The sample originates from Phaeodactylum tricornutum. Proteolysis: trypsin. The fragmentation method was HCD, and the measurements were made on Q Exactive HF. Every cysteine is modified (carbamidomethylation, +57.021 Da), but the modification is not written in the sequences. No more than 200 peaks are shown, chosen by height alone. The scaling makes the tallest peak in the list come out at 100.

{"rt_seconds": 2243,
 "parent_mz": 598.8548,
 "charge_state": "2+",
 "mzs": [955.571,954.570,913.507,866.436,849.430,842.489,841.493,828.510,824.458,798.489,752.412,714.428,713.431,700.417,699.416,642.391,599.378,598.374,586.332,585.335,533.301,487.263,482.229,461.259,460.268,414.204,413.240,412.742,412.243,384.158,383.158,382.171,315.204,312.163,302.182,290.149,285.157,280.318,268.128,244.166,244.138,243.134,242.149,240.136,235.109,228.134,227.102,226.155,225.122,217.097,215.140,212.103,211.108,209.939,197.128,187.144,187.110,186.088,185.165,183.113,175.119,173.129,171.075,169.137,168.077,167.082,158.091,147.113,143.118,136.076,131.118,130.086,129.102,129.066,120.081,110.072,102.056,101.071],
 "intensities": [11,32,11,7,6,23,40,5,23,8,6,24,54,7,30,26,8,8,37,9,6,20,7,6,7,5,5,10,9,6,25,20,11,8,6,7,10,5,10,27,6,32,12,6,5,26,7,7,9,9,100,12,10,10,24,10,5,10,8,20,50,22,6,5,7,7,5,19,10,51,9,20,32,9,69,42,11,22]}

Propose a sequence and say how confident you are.
EILQALERPK
Estimated confidence: near certain

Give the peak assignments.
Q immonium 101.071
a1 102.056
y1-H2O 129.102
y1-NH3 130.086
y1 147.113
a2 215.140
b2-H2O 225.122
y2-H2O 226.155
b2 243.134
b2 13C 244.138
y2 244.166
y7-H2O++ 412.243
y5 642.391
y6 713.431
y6 13C 714.428
y7-NH3 824.458
y7 841.493
y7 13C 842.489
y8 954.570
y8 13C 955.571

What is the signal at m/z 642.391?
m/z 642.391 is identified as y5, representing the last 5 residues (LERPK), charge 1+.